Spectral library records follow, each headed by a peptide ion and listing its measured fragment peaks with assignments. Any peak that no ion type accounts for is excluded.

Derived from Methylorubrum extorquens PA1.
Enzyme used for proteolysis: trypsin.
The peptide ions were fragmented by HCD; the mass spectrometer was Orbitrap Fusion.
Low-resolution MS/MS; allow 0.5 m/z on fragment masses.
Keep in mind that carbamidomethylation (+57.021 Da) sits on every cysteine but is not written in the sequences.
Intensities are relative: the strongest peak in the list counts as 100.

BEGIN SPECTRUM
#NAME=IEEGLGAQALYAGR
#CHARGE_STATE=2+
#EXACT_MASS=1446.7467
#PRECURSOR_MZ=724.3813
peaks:
[906.58,100] (y9)
[778.51,42] (y7)
[243.08,37] (b2)
[215.18,34] (a2)
[466.22,31] (y4)
[650.45,30] (y6)
[1076.65,23] (y11)
[849.47,21] (y8)
[579.32,17] (y5)
[303.15,17] (y3)
[907.52,16] (y9 isotope)
[1205.70,15] (y12)
[1019.60,12] (y10)
[429.23,12] (b4)
[232.18,11] (y2)
[514.34,10] (a5)
[372.17,8] (b3)
[1020.67,7] (y10 isotope)
[1206.62,7] (y12 isotope)
[651.44,6] (y6 isotope)
[779.56,6] (y7 isotope)
[580.39,6] (y5 isotope)
[603.49,5] (y12 2+)
[1077.53,5] (y11 isotope)
[761.40,4] (y7-NH3)
[851.46,4] (b9-H2O)
[542.46,4] (b5)
[1059.52,3] (y11-NH3)
END SPECTRUM
Probability: 0.99

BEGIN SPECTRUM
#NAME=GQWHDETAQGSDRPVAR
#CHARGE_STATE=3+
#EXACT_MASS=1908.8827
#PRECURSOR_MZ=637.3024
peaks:
[770.04,100] (y14 2+)
[513.76,90] (y14 3+)
[575.85,85] (y15 3+)
[701.34,81] (y13 2+)
[863.13,77] (y15 2+)
[631.67,45] (prec-H2O 3+)
[643.99,38] (y12 2+)
[159.08,25] (imm(W))
[186.13,23] (b2)
[299.77,22] (y5 2+)
[579.45,20] (y11 2+)
[175.17,10] (y1)
[169.06,9] (b2-NH3)
[442.26,8] (y4)
[509.23,8] (b4)
[598.47,7] (y5)
[481.28,6] (a4)
[372.19,6] (b3)
[528.89,6] (y10 2+)
[624.24,5] (b5)
[868.53,5] (b16 2+)
[110.25,4] (imm(H))
[493.36,3] (y9 2+)
[753.40,3] (b6)
END SPECTRUM
Probability: 0.99